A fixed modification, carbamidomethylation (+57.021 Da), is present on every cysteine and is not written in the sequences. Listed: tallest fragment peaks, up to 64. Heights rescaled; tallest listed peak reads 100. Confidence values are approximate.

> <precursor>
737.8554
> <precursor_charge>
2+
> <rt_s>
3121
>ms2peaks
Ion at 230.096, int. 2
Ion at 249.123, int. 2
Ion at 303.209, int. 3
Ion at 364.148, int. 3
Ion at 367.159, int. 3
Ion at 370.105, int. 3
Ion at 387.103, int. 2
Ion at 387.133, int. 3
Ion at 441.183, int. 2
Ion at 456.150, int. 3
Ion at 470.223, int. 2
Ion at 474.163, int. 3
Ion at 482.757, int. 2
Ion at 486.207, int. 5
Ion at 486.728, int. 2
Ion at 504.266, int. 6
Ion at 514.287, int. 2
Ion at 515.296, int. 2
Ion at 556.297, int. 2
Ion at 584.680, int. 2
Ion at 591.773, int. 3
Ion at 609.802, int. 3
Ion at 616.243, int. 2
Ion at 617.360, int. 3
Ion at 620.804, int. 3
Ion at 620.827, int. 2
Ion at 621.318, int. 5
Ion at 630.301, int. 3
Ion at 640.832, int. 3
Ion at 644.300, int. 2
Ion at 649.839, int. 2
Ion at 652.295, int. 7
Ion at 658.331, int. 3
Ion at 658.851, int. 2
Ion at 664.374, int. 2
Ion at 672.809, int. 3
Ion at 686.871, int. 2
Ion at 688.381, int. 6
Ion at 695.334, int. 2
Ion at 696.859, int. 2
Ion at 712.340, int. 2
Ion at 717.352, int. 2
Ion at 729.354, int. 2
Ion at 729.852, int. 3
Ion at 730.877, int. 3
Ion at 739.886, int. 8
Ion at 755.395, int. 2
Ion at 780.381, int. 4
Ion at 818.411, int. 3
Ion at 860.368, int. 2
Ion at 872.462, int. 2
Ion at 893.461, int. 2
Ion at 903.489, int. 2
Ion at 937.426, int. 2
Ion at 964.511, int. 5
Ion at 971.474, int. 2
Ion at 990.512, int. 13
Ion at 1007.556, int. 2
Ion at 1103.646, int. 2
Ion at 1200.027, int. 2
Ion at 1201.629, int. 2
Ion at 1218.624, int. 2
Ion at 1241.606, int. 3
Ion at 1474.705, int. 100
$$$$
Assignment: AYEFALKDENFK
Confidence in the match: 0.90
Mods: none
Chemical formula: C69H99N15O21
Monoisotopic mass: 1473.7140 Da
Error: -12.0 ppm
From protein: 2-C-methyl-D-erythritol 4-phosphate cytidylyltransferase (SAMN05444388_10623, A0A1M5PS02)
Residues the ladder does not order: A1-Y2, D8-K12
Identified fragments: b(3) (364.148); y(8)++ (482.757); y(9)++ (556.297); y(10)++ (620.804); y(5) (652.295); b(6) (695.334); precursor-NH3++ (729.354); precursor-NH3++ M+1 (729.852); y(6) (780.381); y(7) (893.461); y(8) (964.511); precursor (1474.705)

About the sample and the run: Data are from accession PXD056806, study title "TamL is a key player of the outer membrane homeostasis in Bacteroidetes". Sample species: Flavobacterium johnsoniae. Recorded for this sample: medium: CYE medium. Protease used: trypsin. Instrument for these spectra: timsTOF Pro.